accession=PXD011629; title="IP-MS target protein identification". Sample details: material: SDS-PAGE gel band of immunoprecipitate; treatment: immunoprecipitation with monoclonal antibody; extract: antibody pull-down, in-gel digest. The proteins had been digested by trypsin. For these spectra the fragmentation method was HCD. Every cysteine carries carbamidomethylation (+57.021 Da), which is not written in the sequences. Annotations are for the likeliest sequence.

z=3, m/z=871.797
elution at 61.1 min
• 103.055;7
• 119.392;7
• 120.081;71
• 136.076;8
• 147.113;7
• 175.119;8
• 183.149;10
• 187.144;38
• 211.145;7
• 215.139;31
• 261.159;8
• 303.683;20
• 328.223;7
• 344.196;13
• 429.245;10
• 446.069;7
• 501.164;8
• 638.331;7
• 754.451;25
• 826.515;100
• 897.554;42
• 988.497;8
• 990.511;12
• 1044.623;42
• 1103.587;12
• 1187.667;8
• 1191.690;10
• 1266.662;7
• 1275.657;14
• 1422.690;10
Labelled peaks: y1 +R at 175.119 | y8 at 826.515 | y9 +A at 897.554 | y10 +F at 1044.623 | y11 +F at 1191.690 | b2 +TL at 215.139 | b3 +L at 328.223 | b12 at 1275.657 | b12^2 at 638.331 | b13 +M[Oxidation] at 1422.690 | a2 at 187.144 | imm. F at 120.081
Possible sequences:
1) TLLVIAHPDDEAM[Oxidation]FFAPTVLGLAR - 90%
PTMs: oxidation on M13
Chemical formula: C120H189N29O34S
Calculated mass: 2612.3672 Da
Matched intensity: 67%
Bonds covered: 8 of 23
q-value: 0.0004
Taxon: Homo sapiens
Stretches of unproven order: T1-L2, V4-A12, P17-A23